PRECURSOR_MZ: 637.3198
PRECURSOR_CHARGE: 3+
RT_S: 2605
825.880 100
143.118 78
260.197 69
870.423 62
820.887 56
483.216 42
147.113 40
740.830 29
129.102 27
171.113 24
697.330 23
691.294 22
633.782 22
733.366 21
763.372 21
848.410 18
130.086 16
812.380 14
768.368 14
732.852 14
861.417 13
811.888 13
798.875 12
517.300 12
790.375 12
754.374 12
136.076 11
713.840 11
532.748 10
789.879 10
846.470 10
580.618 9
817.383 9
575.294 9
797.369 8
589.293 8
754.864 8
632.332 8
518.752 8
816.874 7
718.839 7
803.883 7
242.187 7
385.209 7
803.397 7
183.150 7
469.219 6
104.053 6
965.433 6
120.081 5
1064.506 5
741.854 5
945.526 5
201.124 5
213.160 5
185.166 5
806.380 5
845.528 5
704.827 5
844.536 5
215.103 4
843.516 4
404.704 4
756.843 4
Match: GLVDVNTVEVLTDAADIK and a calcium ion in place of two protons (+37.947 Da), position not fixed by the fragments, 90%
Measured neutral mass: 1908.938 Da
Ions assigned: 147.113 (y1), 260.197 (y2), 517.300 (y5), 632.332 (y6), 733.366 (y7), 846.470 (y8), 945.526 (y9), 713.840 (y13^2), 763.372 (y14^2), 820.887 (y15^2), 870.423 (y16^2), 580.618 (y16^3), 171.113 (b2), 385.209 (b4), 965.433 (b9), 1064.506 (b10), 129.102 (y1-H2O), 130.086 (y1-NH3), 704.827 (y13-H2O^2), 754.374 (y14-H2O^2), 754.864 (y14-NH3^2), 811.888 (y15-H2O^2), 812.380 (y15-NH3^2), 861.417 (y16-H2O^2), 143.118 (a2), 242.187 (a3), 185.166 (internal LV-CO), 201.124 (internal TV), 213.160 (internal LV), 215.103 (internal VD)

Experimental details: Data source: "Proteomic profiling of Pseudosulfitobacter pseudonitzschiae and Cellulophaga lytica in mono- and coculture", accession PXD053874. Species listed for the study: Cellulophaga lytica and Pseudosulfitobacter pseudonitzschiae. The sample: material: cells from agar colonies; medium: RMAR agar (1.2% agar). Proteins were digested with trypsin. Peptides were fragmented with HCD and the spectra were recorded on Orbitrap Exploris 480.